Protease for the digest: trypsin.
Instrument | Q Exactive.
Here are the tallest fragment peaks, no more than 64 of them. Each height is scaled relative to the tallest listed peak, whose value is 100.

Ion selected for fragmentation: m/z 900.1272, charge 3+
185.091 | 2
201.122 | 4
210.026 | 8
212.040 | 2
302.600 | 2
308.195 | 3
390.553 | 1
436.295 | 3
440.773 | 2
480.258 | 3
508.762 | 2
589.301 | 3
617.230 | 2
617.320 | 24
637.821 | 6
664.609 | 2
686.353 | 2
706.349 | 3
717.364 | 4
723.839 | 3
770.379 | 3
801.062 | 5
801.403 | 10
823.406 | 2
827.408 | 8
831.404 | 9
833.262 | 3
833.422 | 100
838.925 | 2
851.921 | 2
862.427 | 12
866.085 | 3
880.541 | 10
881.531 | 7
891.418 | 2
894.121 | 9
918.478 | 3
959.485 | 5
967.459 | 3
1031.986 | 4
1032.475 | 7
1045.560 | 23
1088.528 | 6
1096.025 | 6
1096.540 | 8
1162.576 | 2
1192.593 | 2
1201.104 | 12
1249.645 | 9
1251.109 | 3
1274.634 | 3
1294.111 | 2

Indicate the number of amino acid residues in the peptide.
The peptide is 24 residues long.

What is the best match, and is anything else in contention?
1. ISPPIKEEETKGDSVEKNQGTQQR | 0.99

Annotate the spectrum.
- y21++, 1201.104
- y23+++, 862.427
- y21+++ M+1, 801.403
- parent-H2O+++, 894.121
- y7, 831.404
- y22++, 1249.645
- y19++, 1096.025
- y9, 1088.528
- y11++, 637.821
- y21+++, 801.062
- y8, 959.485
- y6, 717.364
- b2, 201.122
- y18++, 1031.986
- y8++, 480.258
- y5, 589.301
- y17++, 967.459
- y13++, 723.839
- PPI internal, 308.195
- y11, 1274.634
- y21-NH3++, 1192.593